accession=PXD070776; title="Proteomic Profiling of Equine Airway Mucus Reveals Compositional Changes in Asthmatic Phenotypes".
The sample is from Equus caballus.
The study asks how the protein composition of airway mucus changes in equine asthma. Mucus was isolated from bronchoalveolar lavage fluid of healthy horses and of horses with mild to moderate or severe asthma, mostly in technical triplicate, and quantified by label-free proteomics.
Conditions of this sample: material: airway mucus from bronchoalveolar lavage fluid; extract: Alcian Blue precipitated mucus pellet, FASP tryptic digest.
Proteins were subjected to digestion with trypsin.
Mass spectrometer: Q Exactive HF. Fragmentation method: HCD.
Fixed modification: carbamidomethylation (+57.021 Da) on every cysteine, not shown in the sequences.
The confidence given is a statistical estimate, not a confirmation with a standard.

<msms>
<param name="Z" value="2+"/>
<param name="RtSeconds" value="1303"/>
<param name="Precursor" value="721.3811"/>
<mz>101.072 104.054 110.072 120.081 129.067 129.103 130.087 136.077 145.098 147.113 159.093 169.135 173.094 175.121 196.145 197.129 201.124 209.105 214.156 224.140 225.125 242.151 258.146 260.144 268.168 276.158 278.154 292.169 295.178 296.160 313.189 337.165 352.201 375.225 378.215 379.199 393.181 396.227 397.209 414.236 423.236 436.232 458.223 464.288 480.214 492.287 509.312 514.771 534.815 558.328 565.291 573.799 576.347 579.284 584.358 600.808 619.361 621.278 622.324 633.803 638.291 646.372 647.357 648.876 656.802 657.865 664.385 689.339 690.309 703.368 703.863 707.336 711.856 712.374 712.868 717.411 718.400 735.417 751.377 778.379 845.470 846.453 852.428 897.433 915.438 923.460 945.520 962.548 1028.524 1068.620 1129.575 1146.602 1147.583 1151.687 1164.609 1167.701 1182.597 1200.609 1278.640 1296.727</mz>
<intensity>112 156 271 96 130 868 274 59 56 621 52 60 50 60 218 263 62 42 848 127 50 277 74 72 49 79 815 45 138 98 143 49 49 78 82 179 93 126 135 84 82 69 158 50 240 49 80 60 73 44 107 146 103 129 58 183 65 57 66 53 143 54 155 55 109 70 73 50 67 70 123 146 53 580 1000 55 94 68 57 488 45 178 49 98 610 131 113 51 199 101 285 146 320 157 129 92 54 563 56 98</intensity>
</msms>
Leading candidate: QIATLHAQVSDMK
Certainty: almost certain
Not ruled out: none close
Calculated monoisotopic mass: 1440.7395 Da | Precursor error: +5.6 ppm | Explained intensity: 76% | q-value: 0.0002 | Protein: Myosin-9 (MYH9, F6X485) | Position in protein: 1379-1391 | Precursor neutral mass: 1440.748 Da
Assigned peaks: 101.072 (a1), 104.054 (immonium M), 110.072 (immonium H), 129.103 (y1-H2O), 130.087 (y1-NH3), 145.098 (internal AT-CO), 147.113 (y1), 173.094 (internal AT), 209.105 (internal HA), 214.156 (a2), 224.140 (b2-H2O), 225.125 (b2-NH3), 242.151 (b2), 260.144 (y2-H2O), 278.154 (y2), 295.178 (b3-H2O), 296.160 (b3-NH3), 313.189 (b3), 337.165 (internal HAQ), 352.201 (internal TLH), 393.181 (y3), 396.227 (b4-H2O), 397.209 (b4-NH3), 414.236 (b4), 423.236 (b8-H2O(2+)), 436.232 (internal HAQV), 458.223 (y8(2+)), 480.214 (y4), 509.312 (b5-H2O), 565.291 (y10(2+)), 573.799 (b11-H2O(2+)), 579.284 (y5), 600.808 (y11(2+)), 646.372 (b6-H2O), 647.357 (b6-NH3), 664.385 (b6), 690.309 (y6-NH3), 707.336 (y6), 712.374 (parent-H2O(2+)), 712.868 (parent-NH3(2+)), 717.411 (b7-H2O), 735.417 (b7), 778.379 (y7), 845.470 (b8-H2O), 846.453 (b8-NH3), 897.433 (y8-H2O), 915.438 (y8), 945.520 (b9-NH3), 962.548 (b9), 1028.524 (y9), 1129.575 (y10), 1146.602 (b11-H2O), 1147.583 (b11-NH3), 1164.609 (b11), 1182.597 (y11-H2O), 1200.609 (y11)